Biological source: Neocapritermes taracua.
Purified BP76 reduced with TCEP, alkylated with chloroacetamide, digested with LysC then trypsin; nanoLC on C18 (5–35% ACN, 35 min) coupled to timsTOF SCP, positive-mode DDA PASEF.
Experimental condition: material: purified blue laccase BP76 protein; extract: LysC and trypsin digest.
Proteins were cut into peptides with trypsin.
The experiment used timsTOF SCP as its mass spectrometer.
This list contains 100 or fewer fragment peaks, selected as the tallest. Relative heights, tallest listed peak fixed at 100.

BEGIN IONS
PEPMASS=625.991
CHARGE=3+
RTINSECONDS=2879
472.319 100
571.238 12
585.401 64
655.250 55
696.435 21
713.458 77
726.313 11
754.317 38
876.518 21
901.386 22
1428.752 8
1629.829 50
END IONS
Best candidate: VFPSPDEEVYQLALLR
Estimated probability: 90%
PTMs: none
Elemental formula: C87H134N20O26
Monoisotopic mass: 1874.9778 Da
Explained intensity: 85%
Neutral mass: 1874.951 Da
Termini: one end was not made by the enzyme
Residues the ladder does not order: V1-F2, P3-E8, A13-R16
Annotation: y4 at 472.32; y5 at 585.40; int(PSPDEE) at 655.25; y6-NH3 at 696.44; y6 at 713.46; y7 at 876.52; b8 at 901.39; y14 at 1629.83